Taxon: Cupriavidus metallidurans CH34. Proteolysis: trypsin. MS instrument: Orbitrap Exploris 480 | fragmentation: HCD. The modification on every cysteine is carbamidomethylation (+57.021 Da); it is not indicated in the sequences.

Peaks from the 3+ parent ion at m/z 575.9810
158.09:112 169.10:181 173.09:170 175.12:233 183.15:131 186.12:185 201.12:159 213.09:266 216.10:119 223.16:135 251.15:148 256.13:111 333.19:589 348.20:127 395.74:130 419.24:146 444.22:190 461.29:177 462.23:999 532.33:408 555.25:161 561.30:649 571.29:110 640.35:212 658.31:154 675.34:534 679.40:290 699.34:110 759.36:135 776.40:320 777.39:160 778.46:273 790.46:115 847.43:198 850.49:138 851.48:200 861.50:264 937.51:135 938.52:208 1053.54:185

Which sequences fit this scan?
APIHLFVTATNVETGR, very strong, 99%

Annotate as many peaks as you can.
ion	m/z
y1-NH3+	158.09
b2+	169.10
int(TA)	173.09
y1+	175.12
int(VT)	201.12
int(TN)	216.10
int(IH-CO)	223.16
int(IH)	251.15
y3+	333.19
int(PIH)	348.20
b4+	419.24
y4-H2O+	444.22
int(PIHL)	461.29
y4+	462.23
b5+	532.33
y5+	561.30
y6-NH3+	658.31
y6+	675.34
b6+	679.40
y7-NH3+	759.36
y7+	776.40
b7+	778.46
y8+	847.43
b8-H2O+	861.50

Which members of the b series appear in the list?
b2, b4, b5, b6 and b7.

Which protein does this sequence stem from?
Esterase of the alpha-beta hydrolase superfamily, Patatin-like phospholipase domain protein (Rmet_4690, Q1LE74), residues 155 to 170.

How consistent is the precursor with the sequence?
Compared with the calculated m/z (575.9809), the error amounts to +0.1 ppm.